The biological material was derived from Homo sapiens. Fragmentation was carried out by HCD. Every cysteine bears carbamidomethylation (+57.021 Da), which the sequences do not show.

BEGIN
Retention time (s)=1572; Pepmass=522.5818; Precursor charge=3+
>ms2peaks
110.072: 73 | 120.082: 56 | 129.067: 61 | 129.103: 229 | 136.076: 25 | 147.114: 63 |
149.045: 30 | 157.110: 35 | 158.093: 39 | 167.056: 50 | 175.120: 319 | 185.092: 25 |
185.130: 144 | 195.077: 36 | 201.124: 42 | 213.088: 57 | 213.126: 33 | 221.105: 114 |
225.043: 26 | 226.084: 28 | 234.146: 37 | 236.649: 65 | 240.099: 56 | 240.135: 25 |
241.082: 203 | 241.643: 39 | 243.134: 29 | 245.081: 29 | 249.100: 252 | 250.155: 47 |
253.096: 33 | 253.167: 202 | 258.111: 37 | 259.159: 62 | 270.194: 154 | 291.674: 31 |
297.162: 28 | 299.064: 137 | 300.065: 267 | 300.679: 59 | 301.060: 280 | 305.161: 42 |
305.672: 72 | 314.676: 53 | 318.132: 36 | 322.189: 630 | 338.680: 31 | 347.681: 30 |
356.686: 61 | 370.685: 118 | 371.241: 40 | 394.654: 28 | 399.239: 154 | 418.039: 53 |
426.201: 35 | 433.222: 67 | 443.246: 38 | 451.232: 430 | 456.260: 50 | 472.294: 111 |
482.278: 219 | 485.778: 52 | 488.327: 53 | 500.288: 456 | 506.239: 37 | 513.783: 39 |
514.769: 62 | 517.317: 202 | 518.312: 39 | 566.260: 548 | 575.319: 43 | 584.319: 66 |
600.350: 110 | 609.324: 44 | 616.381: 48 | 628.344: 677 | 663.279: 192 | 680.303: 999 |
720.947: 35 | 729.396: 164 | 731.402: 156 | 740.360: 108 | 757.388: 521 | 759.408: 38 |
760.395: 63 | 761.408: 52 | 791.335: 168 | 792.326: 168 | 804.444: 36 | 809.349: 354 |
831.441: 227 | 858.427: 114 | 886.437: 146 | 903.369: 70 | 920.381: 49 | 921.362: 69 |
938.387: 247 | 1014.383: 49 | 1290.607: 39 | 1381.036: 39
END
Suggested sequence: LRETQEENDEFR - 0.99
Molecular formula: C64H100N20O26 | Calculated monoisotopic mass: 1564.7118 Da | Share of listed intensity explained: 63% | Bonds covered: 10 of 11 | Source protein: Cingulin (CGN, Q9P2M7) | Location: 725-736 | Observed mass: 1564.724 Da | Stretches of unproven order: L1-R2
Interpreted peaks: 175.120: y1 | 322.189: y2 | 451.232: y3 | 566.260: y4 | 680.303: y5 | 809.349: y6 | 938.387: y7 | 270.194: b2 | 399.239: b3 | 500.288: b4 | 628.344: b5 | 314.676: b5++ | 757.388: b6 | 886.437: b7 | 157.110: y1-H2O | 158.093: y1-NH3 | 305.161: y2-NH3 | 433.222: y3-H2O | 663.279: y5-NH3 | 791.335: y6-H2O | 792.326: y6-NH3 | 920.381: y7-H2O | 921.362: y7-NH3 | 253.167: b2-NH3 | 482.278: b4-H2O | 241.643: b4-H2O++ | 305.672: b5-H2O++ | 740.360: b6-NH3 | 370.685: b6-NH3++ | 371.241: a3 | 472.294: a4 | 600.350: a5 | 729.396: a6 | 240.099: internal QE-H2O | 245.081: internal DE | 258.111: internal QE | 120.082: immonium F